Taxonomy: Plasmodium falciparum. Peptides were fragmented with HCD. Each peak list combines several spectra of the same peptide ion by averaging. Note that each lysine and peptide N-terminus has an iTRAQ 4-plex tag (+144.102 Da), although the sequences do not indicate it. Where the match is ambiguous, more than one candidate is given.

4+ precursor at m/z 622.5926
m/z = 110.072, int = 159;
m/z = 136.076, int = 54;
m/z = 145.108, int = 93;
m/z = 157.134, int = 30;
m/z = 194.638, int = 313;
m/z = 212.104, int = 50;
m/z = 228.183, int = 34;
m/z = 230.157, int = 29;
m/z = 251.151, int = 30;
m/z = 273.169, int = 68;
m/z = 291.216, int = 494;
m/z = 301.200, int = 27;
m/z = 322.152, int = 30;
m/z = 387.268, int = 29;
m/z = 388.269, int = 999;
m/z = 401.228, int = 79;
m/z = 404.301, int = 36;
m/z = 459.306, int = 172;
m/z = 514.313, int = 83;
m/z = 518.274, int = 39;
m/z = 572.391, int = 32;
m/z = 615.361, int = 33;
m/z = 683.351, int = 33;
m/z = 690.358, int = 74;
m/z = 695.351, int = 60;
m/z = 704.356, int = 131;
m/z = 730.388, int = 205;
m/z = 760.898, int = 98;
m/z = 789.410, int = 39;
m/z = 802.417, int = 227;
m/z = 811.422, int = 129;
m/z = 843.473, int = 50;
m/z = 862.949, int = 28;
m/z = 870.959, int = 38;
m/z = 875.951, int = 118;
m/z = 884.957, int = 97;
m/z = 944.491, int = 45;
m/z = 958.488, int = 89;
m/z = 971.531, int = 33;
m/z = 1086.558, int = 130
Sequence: QQLTDLQDPSHLTFFLAPK, 0.99
Intensity explained: 88%; Source protein: Proliferating cell nuclear antigen 2 (PCNA2, Q7KQJ9); Protein's organism: Plasmodium falciparum; Order not shown by the fragments: P9-H11
Annotated peaks:
| m/z | ion |
|---|---|
| 110.07 | H immonium |
| 145.11 | whole tag |
| 194.64 | y2^2 |
| 230.16 | y3^2 |
| 251.15 | internal-HL |
| 273.17 | b1 |
| 291.22 | y1 |
| 322.15 | internal-PSH |
| 388.27 | y2 |
| 401.23 | b2 |
| 459.31 | y3 |
| 514.31 | b3 |
| 572.39 | y4 |
| 615.36 | b4 |
| 683.35 | internal-PSHLTF |
| 695.35 | b11-H2O^2 |
| 704.36 | b11^2 |
| 730.39 | b5 |
| 760.90 | b12^2 |
| 802.42 | b13-H2O^2 |
| 811.42 | b13^2 |
| 843.47 | b6 |
| 875.95 | b14-H2O^2 |
| 884.96 | b14^2 |
| 958.49 | b15^2 |
| 971.53 | b7 |
| 1086.56 | b8 |